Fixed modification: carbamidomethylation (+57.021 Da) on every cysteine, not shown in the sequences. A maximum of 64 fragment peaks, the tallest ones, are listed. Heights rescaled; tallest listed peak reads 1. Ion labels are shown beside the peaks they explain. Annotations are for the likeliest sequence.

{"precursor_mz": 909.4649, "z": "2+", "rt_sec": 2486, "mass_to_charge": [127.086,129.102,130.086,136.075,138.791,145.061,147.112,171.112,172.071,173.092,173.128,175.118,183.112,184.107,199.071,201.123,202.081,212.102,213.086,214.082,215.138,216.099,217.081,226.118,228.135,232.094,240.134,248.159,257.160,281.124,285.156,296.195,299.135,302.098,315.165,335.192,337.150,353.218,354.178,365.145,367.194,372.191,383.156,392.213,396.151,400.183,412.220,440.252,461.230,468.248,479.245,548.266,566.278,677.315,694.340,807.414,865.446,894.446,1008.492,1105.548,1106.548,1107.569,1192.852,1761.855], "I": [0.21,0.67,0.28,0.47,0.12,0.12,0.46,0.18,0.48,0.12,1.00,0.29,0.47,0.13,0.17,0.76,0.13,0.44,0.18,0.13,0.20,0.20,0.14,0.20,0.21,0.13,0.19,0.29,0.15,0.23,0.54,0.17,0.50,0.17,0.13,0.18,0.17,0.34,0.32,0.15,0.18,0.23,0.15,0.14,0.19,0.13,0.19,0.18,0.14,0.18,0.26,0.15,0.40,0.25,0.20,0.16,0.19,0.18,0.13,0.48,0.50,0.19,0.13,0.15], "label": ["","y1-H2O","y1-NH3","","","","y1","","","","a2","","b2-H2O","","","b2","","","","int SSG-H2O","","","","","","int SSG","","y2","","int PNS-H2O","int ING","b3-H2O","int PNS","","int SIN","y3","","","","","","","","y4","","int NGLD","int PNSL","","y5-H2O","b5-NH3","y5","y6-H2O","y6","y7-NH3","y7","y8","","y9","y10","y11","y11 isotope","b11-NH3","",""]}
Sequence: ISINGLDPNSLQSSGSTK, 99%
PTMs: none
Molecular formula: C75H128N22O30
Calculated mass: 1816.9167 Da
Mass error: -0.8 ppm
Measured neutral mass: 1816.915 Da
Residues whose order the peaks leave open: I1-S2, I3-D7

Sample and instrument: Proteins were digested with trypsin. MS2 fragmentation method: HCD.